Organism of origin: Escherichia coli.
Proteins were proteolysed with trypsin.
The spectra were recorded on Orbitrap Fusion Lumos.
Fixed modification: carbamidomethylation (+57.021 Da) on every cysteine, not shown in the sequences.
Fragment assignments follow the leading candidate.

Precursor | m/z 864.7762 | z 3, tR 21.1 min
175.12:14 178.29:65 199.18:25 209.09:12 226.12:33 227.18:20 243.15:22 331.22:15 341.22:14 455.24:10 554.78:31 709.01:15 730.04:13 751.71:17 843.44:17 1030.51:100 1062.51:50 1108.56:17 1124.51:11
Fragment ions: 175.12: y1, 331.22: y2, 455.24: y8++, 1108.56: y10, 554.78: y10++, 1062.51: y19++, 227.18: b2, 341.22: b3, 1030.51: y19-CH4SO++, 199.18: a2, 843.44: precursor-CH4SO+++
Candidates, best first:
  ILNKPMNM[Oxidation]QLLGDAQPHTGGERR (prob. 45%)
  ILNKPM[Oxidation]NMQLLGDAQPHTGGERR (prob. 45%)
These differ only in where the modification sits.
Species: Escherichia coli